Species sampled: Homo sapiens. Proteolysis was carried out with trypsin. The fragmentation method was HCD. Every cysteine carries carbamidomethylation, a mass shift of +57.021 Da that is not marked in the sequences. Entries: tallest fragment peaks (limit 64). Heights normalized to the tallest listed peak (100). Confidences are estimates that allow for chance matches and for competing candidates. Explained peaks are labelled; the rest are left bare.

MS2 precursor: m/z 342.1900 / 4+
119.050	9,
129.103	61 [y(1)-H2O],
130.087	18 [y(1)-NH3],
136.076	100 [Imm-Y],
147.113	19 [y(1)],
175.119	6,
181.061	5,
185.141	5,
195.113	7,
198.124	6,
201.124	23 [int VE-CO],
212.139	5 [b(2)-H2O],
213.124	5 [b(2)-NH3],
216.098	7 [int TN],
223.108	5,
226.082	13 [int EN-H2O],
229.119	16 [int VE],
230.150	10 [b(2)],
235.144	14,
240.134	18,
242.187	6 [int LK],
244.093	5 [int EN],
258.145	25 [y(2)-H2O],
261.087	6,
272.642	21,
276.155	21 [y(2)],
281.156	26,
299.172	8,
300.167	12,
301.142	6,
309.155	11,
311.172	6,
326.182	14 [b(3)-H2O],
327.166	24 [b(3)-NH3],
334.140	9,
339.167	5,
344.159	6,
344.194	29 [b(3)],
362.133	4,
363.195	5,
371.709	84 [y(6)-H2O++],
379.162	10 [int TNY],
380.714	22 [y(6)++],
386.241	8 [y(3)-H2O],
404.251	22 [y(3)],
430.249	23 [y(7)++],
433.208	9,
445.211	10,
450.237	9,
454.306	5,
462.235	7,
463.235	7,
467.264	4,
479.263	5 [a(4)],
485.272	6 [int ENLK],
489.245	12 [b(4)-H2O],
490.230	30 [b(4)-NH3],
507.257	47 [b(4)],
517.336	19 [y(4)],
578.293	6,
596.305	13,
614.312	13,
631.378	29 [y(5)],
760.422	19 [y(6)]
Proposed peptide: KTNYVENLKEK (confident)
Modified residues: none; Formula: C60H100N16O20; Calculated mass: 1364.7300 Da; Mass error: +0.7 ppm; Intensity explained: 72%; From protein: Outer dynein arm-docking complex subunit 4 (ODAD4, Q96NG3); Protein's organism: Homo sapiens; Observed mass: 1364.731 Da